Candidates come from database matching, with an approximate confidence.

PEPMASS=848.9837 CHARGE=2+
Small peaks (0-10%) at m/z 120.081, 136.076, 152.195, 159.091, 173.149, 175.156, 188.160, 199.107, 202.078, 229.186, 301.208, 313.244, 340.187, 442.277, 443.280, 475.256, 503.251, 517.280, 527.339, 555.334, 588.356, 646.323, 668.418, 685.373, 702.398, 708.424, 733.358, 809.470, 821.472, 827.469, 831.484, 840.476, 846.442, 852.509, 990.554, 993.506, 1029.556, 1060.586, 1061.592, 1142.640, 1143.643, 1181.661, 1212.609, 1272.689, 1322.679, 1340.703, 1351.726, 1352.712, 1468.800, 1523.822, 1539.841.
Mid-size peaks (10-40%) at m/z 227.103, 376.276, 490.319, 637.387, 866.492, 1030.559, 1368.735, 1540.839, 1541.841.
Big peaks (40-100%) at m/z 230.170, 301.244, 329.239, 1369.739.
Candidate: (+229.16)-VPELYGTAFNK(+229.16)
Confidence: almost certain, 99%
Runners-up: none in contention
Chemical formula: C74[13C]8H127N15[15N]2O21; Monoisotopic mass: 1695.9602 Da; Intensity explained: 67%; Precursor neutral mass: 1695.953 Da; Cleavage: one end was not made by the enzyme; Residues the ladder does not order: P2-E3
Peak assignments: 120.081: imm. F | 136.076: imm. Y | 199.107: internal PE-CO | 227.103: internal PE | 230.170: tag ion | 301.244: a1 | 329.239: b1 | 340.187: internal PEL | 376.276: y1 | 490.319: y2 | 503.251: internal PELY | 527.339: a3 | 555.334: b3 | 637.387: y3 | 668.418: b4 | 708.424: y4 | 809.470: y5 | 831.484: b5 | 840.476: precursor-NH3^2 | 866.492: y6 | 1029.556: y7 | 1030.559: y7 13C | 1060.586: b8 | 1061.592: b8 13C | 1142.640: y8 | 1368.735: y10

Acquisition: Source organism: Chryseobacterium sp. P567. Conditions of this sample: strain: WX1; material: cells; time: 24 h; medium: doxycycline degradation medium. Digestion of the proteins employed trypsin. Recorded with HCD fragmentation (instrument: Orbitrap Exploris 480).